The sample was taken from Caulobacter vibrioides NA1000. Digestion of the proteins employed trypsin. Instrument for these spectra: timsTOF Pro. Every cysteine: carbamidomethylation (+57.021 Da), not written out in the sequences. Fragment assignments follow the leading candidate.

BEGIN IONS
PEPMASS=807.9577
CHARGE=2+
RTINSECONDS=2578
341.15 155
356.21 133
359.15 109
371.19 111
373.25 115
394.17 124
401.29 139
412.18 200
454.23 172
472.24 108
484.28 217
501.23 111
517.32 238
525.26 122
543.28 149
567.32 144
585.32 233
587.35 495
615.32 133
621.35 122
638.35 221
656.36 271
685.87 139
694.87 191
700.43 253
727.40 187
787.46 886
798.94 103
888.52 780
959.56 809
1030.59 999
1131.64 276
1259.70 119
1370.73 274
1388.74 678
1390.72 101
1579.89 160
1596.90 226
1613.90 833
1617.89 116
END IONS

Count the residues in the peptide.
Peptide length = 15 residues.

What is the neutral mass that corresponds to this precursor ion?
That works out to 1613.901 Da: (m/z − 1.00728) × 2.

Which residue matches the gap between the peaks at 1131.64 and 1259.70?
The gap comes to 128.06. The residue that fits is glutamine (Q), residue mass 128.06.

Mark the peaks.
- y_3, 401.29
- y_5, 587.35
- y_6, 700.43
- y_7, 787.46
- y_8, 888.52
- y_9, 959.56
- y_10, 1030.59
- y_11, 1131.64
- y_12, 1259.70
- y_13, 1388.74
- y_13(2+), 694.87
- b_3, 356.21
- b_4, 484.28
- b_5, 585.32
- b_6, 656.36
- b_7, 727.40
- y_12-H2O(2+), 621.35
- y_13-H2O, 1370.73
- y_13-H2O(2+), 685.87
- b_5-H2O, 567.32
- b_6-H2O, 638.35
- int. EQT-H2O, 341.15
- int. EQT, 359.15
- int. IEQT, 472.24

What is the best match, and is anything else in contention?
IIEQTAATSLADILR (99%)

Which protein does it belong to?
TonB-dependent receptor (CCNA_00028, A0A0H3C5S7), residues 91 to 105.

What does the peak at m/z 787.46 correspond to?
The ion y_7 gives the peak at m/z 787.46; it corresponds to the last 7 residues (SLADILR), charge 1+.